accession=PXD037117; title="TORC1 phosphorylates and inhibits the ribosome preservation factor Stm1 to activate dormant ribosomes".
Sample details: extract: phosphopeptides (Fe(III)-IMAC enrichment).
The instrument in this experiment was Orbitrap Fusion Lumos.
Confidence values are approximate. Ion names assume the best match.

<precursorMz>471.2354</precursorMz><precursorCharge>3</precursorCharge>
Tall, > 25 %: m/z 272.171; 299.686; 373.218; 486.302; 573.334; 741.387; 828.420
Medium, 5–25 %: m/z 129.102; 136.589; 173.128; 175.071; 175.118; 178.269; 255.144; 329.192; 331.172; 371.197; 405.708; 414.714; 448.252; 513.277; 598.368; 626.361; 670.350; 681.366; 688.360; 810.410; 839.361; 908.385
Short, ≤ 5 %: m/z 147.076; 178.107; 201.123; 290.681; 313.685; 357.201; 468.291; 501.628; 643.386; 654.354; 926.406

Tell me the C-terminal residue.
R = arginine.

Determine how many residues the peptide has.
It contains 12 residues.

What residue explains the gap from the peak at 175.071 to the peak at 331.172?
It works out to 156.101, which fits arginine (R) (residue mass 156.101).

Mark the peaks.
175.12 y1; 272.17 y2; 136.59 y2^2; 373.22 y3; 486.30 y4; 573.33 y5; 688.36 y6; 175.07 b2; 331.17 b3; 839.36 b7; 255.14 y2-NH3; 178.11 y3-H2O^2; 468.29 y4-H2O; 670.35 y6-H2O; 513.28 b5-H3PO4; 626.36 b6-H3PO4; 313.69 b6-H3PO4^2; 741.39 b7-H3PO4; 371.20 b7-H3PO4^2; 828.42 b8-H3PO4; 908.39 b8-H2O; 414.71 b8-H3PO4^2; 147.08 a2; 173.13 int. SI-CO; 201.12 int. SI

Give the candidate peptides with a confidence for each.
1) SSRLS(+79.97)LDSITPR (0.85)
2) SS(+79.97)RLSLDSITPR (0.05)
3) S(+79.97)SRLSLDSITPR (0.05)
Localization is not certain.

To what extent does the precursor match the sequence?
Expected m/z 471.2362; deviation -1.7 ppm.

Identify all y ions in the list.
y1, y2, y3, y4, y5 and y6.

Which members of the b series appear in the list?
b2, b3 and b7.

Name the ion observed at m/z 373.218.
m/z 373.218 is assigned as y3, that is, the last 3 residues (TPR), charge 1+.